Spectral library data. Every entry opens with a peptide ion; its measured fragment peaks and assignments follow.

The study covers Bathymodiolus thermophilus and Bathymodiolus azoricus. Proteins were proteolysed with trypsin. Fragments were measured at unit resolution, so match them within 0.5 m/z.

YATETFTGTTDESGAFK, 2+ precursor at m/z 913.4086
509.35|94 [y(5)]
530.27|79
548.30|64 [b(5)-H2O]
638.35|118 [y(6)]
650.66|67
677.31|224
695.38|212 [b(6)-H2O]
713.46|106 [b(6)]
714.54|84
725.50|85
737.00|66 [y(14)-H2O++]
753.42|112 [y(7)]
778.70|154
782.44|70
787.54|431 [y(15)-H2O++]
796.42|404 [b(7)-H2O or y(15)++]
797.52|114
805.00|123
823.71|99
845.40|91
853.68|91
854.63|293 [y(8)]
855.45|132 [y(8) isotope]
856.45|90
858.87|129
859.57|84
871.49|87 [b(8)]
872.43|155
873.42|245
874.53|215
886.34|115
890.46|129
891.39|232
892.21|118
895.63|999
896.48|124
901.92|145
904.51|455 [precursor-H2O++]
934.46|410
935.49|591
936.47|387
954.52|245 [b(9)-H2O]
955.55|259 [y(9)]
956.61|118 [y(9) isotope]
994.47|67 [y(10)-H2O]
1012.44|954 [y(10)]
1013.45|253 [y(10) isotope]
1034.57|108
1055.60|64 [b(10)-H2O]
1095.58|67 [y(11)-H2O]
1113.51|854 [y(11)]
1114.63|531 [y(11) isotope]
1233.21|73
1242.88|72 [y(12)-H2O]
1249.02|109
1250.65|70
1260.67|444 [y(12)]
1261.65|281 [y(12) isotope]
1361.77|381 [y(13)]
1362.72|286 [y(13) isotope]
1490.74|94 [y(14)]
1514.86|85 [b(15)-H2O]
1662.73|72
1679.91|88 [b(16)]
Confidence: 0.99

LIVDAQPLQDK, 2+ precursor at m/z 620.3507
199.21|162 [a(2)]
227.20|181 [b(2)]
228.31|27
262.31|59 [y(2)]
326.46|88 [b(3)]
390.36|69 [y(3)]
399.48|29
413.42|66 [a(4)]
414.33|51
419.42|50
441.39|117 [b(4)]
484.46|25
490.29|72
491.37|28
498.53|52
507.42|424 [y(9)++]
512.36|169 [b(5)]
513.38|45 [b(5) isotope]
527.37|35
528.57|25
541.39|75
542.56|28
551.58|55
552.49|31
564.19|30
582.31|35
585.67|43
587.14|21
589.52|44
595.42|36
600.38|999 [y(5)]
601.49|229 [y(5) isotope]
602.88|31
610.68|32
611.42|232 [precursor-H2O++]
623.65|24
624.49|25
640.47|370 [b(6)]
641.41|75 [b(6) isotope]
653.51|23
657.19|44
663.13|114
686.74|83
693.66|44
711.50|92 [y(6)-NH3]
712.49|23 [y(6)-NH3 isotope]
728.54|228 [y(6)]
729.58|57 [y(6) isotope]
751.02|31
791.69|22
799.56|182 [y(7)]
800.55|74 [y(7) isotope]
850.70|60 [b(8)]
914.55|561 [y(8)]
915.53|202 [y(8) isotope]
944.26|101
945.21|55
978.60|123 [b(9)]
979.73|54 [b(9) isotope]
996.71|23
1013.60|915 [y(9)]
1014.60|357 [y(9) isotope]
1093.62|36 [b(10)]
1094.75|24 [b(10) isotope]
Confidence: 0.99

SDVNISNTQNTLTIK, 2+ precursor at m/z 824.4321
361.44|149 [y(3)]
416.24|98 [b(4)]
474.46|45 [y(4)]
484.35|63
501.30|112 [a(5)]
512.23|196 [b(5)-NH3]
513.33|47 [b(5)-NH3 isotope]
529.27|404 [b(5)]
530.23|87 [b(5) isotope]
575.45|49 [y(5)]
616.45|66 [b(6)]
665.80|96
674.11|80 [y(12)++]
689.35|78 [y(6)]
690.43|63
702.27|48
715.12|84
723.68|87 [y(13)++]
730.35|49 [b(7)]
759.52|127
760.45|709
761.44|176
783.89|55
789.61|53
792.42|58
798.68|61
800.55|58 [y(7)-NH3]
801.62|62
802.62|62
806.64|176
807.44|174
808.04|182
809.80|48
813.32|100 [b(8)-H2O]
815.67|630 [precursor-H2O++]
816.57|84
896.48|57
918.60|141 [y(8)]
919.59|56 [y(8) isotope]
941.74|48
942.51|58 [b(9)-NH3]
959.39|51 [b(9)]
1015.59|52 [y(9)-NH3]
1032.52|177 [y(9)]
1033.54|102 [y(9) isotope]
1085.54|59
1101.61|116 [y(10)-H2O]
1102.62|176 [y(10)-NH3]
1103.60|92 [y(10)-NH3 isotope]
1119.60|999 [y(10)]
1120.58|621 [y(10) isotope]
1121.58|195
1140.79|52
1174.62|51 [b(11)]
1232.72|101 [y(11)]
1233.77|47 [y(11) isotope]
1269.64|50 [b(12)-H2O]
1270.63|68 [b(12)-NH3]
1287.58|77 [b(12)]
1288.65|62 [b(12) isotope]
1483.75|55 [b(14)-H2O]
1484.87|69 [b(14)-NH3]
1501.83|69 [b(14)]
1502.88|60 [b(14) isotope]
Confidence: 0.99